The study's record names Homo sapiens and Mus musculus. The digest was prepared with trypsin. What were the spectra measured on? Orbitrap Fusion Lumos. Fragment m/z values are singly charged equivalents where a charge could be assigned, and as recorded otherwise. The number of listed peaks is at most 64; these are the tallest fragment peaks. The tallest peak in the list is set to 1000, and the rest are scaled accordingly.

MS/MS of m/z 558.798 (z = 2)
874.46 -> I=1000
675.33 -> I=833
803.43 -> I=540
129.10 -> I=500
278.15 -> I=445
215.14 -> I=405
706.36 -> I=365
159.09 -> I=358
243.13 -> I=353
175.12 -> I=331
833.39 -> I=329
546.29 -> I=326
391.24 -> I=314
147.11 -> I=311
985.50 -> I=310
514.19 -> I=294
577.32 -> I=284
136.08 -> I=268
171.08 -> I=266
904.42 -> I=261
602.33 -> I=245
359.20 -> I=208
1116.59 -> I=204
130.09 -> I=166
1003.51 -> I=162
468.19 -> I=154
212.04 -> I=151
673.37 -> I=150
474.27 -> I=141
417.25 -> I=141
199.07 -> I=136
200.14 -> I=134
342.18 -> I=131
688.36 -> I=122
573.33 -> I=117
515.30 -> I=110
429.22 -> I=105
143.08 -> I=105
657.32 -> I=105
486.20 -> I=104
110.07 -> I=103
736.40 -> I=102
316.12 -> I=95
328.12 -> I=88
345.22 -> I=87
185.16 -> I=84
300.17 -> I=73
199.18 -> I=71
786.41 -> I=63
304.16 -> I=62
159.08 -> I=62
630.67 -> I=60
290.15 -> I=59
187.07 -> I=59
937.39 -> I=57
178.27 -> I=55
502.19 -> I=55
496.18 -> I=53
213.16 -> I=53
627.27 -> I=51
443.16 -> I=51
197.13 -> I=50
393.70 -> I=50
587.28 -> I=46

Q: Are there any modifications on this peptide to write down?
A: None to report.

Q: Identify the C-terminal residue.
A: That is arginine (R).

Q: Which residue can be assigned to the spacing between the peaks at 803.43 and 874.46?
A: The gap is 71.03, which matches alanine (A), residue mass 71.04.

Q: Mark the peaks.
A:
- y1, 175.12
- a2, 215.14
- b2, 243.13
- y2, 304.16
- y6-NH3^2+, 393.70
- y3, 417.25
- y4, 546.29
- y5-H2O, 657.32
- y5, 675.33
- y6, 803.43
- y7, 874.46
- y8-H2O, 985.50
- y8, 1003.51
- p, 1116.59

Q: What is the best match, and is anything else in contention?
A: LEAKEELER 99%

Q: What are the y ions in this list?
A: y1, y2, y3, y4, y5, y6, y7 and y8.

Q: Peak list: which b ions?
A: b2.